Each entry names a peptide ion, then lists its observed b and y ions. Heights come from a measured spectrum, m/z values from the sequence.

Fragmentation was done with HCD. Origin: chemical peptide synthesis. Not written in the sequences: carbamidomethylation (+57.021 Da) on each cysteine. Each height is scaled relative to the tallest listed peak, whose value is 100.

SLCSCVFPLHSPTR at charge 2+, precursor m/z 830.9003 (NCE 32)
<pre>
807.447 ... 100 "y(7)+"
954.516 ... 63 "y(8)+"
1300.647 ... 33 "y(11)+"
460.251 ... 29 "y(4)+"
1053.584 ... 27 "y(9)+"
1213.615 ... 22 "y(10)+"
597.310 ... 17 "y(5)+"
373.219 ... 16 "y(3)+"
361.154 ... 15 "b(3)+"
730.842 ... 13 "y(12)++"
1460.677 ... 11 "y(12)+"
201.123 ... 11 "b(2)+"
175.119 ... 7 "y(1)+"
710.394 ... 5 "y(6)+"
650.827 ... 4 "y(11)++"
448.186 ... 4 "b(4)+"
477.761 ... 4 "y(8)++"
1201.549 ... 3 "b(10)+"
608.217 ... 3 "b(5)+"
404.227 ... 3 "y(7)++"
607.311 ... 2 "y(10)++"
527.296 ... 1 "y(9)++"
</pre>

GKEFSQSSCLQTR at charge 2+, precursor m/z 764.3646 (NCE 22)
<pre>
764.357 ... 100 "b(7)+"
764.372 ... 100 "y(6)+"
851.389 ... 1 "b(8)+"
851.404 ... 1 "y(7)+"
1066.495 ... 1 "y(9)+"
1213.563 ... 1 "y(10)+"
677.325 ... 1 "b(6)+"
677.340 ... 1 "y(5)+"
1342.606 ... 1 "y(11)+"
462.235 ... 1 "b(4)+"
979.463 ... 1 "y(8)+"
404.225 ... 1 "y(3)+"
186.124 ... 1 "b(2)+"
315.166 ... 1 "b(3)+"
549.267 ... 1 "b(5)+"
175.119 ... 1 "y(1)+"
</pre>

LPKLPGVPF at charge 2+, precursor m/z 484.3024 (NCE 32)
<pre>
263.139 ... 100 "y(2)+"
705.466 ... 38 "b(7)+"
339.239 ... 7 "b(3)+"
452.323 ... 6 "b(4)+"
166.086 ... 4 "y(1)+"
854.513 ... 2 "y(8)+"
211.144 ... 2 "b(2)+"
427.760 ... 2 "y(8)++"
516.282 ... 1 "y(5)+"
757.461 ... 1 "y(7)+"
606.397 ... 1 "b(6)+"
549.376 ... 1 "b(5)+"
</pre>

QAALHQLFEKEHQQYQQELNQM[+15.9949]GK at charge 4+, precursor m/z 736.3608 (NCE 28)
<pre>
706.355 ... 100 "y(6)+"
835.398 ... 82 "y(7)+"
593.271 ... 81 "y(5)+"
963.456 ... 62 "y(8)+"
136.074 ... 41 "immonium Y"
351.170 ... 36 "y(3)+"
617.976 ... 34 "b(15)+++"
1091.515 ... 34 "y(9)+"
520.935 ... 31 "b(13)+++"
479.228 ... 27 "y(4)+"
716.870 ... 25 "b(12)++"
204.134 ... 24 "y(2)+"
780.900 ... 23 "b(13)++"
521.283 ... 23 "b(5)+"
660.662 ... 23 "b(16)+++"
200.103 ... 21 "b(2)+"
926.460 ... 20 "b(15)++"
891.434 ... 19 "y(21)+++"
990.490 ... 18 "b(16)++"
915.113 ... 15 "y(22)+++"
1054.519 ... 15 "b(17)++"
147.113 ... 14 "y(1)+"
1091.005 ... 14 "y(17)++"
271.140 ... 11 "b(3)+"
844.929 ... 11 "b(14)++"
1211.576 ... 11 "y(19)++"
546.261 ... 10 "y(9)++"
824.381 ... 9 "y(13)++"
</pre>

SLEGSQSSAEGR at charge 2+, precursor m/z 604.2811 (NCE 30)
<pre>
878.396 ... 100 "y(9)+"
1007.439 ... 81 "y(10)+"
201.123 ... 58 "b(2)+"
606.284 ... 53 "y(6)+"
734.343 ... 32 "y(7)+"
519.252 ... 28 "y(5)+"
821.375 ... 24 "y(8)+"
232.140 ... 24 "y(2)+"
504.223 ... 15 "y(10)++"
361.183 ... 14 "y(3)+"
330.166 ... 13 "b(3)+"
175.119 ... 9 "y(1)+"
</pre>

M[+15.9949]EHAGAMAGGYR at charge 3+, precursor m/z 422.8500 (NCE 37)
<pre>
452.225 ... 100 "y(4)+"
523.262 ... 71 "y(5)+"
613.240 ... 44 "b(6)+"
175.119 ... 37 "y(1)+"
542.203 ... 27 "b(5)+"
395.204 ... 18 "y(3)+"
414.144 ... 18 "b(3)+"
338.182 ... 10 "y(2)+"
485.181 ... 9 "b(4)+"
744.280 ... 5 "b(7)+"
654.303 ... 5 "y(6)+"
277.085 ... 5 "b(2)+"
271.605 ... 2 "b(5)++"
198.106 ... 2 "y(3)++"
243.094 ... 1 "b(4)++"
207.576 ... 1 "b(3)++"
</pre>

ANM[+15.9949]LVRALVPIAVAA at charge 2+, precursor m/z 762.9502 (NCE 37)
<pre>
984.566 ... 100 "b(9)+"
541.313 ... 34 "b(10)++"
885.497 ... 26 "b(8)+"
1265.740 ... 18 "b(12)+"
161.092 ... 15 "y(2)+"
443.252 ... 14 "b(8)++"
386.710 ... 13 "b(7)++"
492.787 ... 11 "b(9)++"
772.413 ... 11 "b(7)+"
1194.703 ... 7 "b(11)+"
333.123 ... 5 "b(3)+"
701.376 ... 4 "b(6)+"
260.160 ... 4 "y(3)+"
633.374 ... 3 "b(12)++"
186.087 ... 2 "b(2)+"
597.855 ... 2 "b(11)++"
331.198 ... 2 "y(4)+"
446.207 ... 1 "b(4)+"
545.275 ... 1 "b(5)+"
980.625 ... 1 "y(10)+"
1079.693 ... 1 "y(11)+"
</pre>

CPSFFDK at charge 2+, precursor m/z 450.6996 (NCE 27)
<pre>
147.113 ... 100 "y(1)+"
643.309 ... 92 "y(5)+"
740.361 ... 85 "y(6)+"
370.684 ... 80 "y(6)++"
409.208 ... 59 "y(3)+"
262.140 ... 47 "y(2)+"
556.277 ... 36 "y(4)+"
345.123 ... 17 "b(3)+"
754.286 ... 14 "b(6)+"
258.091 ... 14 "b(2)+"
492.191 ... 8 "b(4)+"
639.260 ... 5 "b(5)+"
</pre>